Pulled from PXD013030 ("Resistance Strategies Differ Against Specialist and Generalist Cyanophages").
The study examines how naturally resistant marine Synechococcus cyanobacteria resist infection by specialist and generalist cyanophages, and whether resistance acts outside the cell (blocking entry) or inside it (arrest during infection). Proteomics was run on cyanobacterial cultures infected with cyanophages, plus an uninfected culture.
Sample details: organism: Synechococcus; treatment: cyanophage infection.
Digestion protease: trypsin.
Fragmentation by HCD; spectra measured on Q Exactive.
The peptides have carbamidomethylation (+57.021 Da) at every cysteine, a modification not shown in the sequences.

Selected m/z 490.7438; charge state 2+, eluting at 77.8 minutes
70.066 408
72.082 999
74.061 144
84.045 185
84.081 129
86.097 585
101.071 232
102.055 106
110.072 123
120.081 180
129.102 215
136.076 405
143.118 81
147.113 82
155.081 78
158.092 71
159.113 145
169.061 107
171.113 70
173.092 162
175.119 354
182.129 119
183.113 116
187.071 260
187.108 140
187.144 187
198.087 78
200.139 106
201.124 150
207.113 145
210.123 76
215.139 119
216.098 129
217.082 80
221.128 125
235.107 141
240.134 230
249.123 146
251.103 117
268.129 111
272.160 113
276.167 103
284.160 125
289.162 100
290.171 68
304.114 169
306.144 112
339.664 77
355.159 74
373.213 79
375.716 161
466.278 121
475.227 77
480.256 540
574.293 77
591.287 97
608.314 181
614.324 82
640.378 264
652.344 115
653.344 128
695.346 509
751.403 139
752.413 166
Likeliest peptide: EGVSQGFTR
Confidence: firm, 99%
Mods: none
Chemical formula: C41H65N13O15
Calculated mass: 979.4723 Da
Error: +0.8 ppm
Explained intensity: 40%
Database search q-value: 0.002
Peptide ends: one end was not made by the enzyme
Assignments: 72.082 -> immonium V | 74.061 -> immonium T | 84.045 -> immonium E-H2O | 101.071 -> immonium Q | 102.055 -> a1 | 120.081 -> immonium F | 158.092 -> y1-NH3 | 169.061 -> b2-H2O | 175.119 -> y1 | 187.071 -> b2 | 268.129 -> b3-H2O | 276.167 -> y2 | 306.144 -> internal-GFT | 339.664 -> y6-NH3 2+ | 355.159 -> b4-H2O | 480.256 -> y4 | 591.287 -> y5-NH3 | 608.314 -> y5 | 695.346 -> y6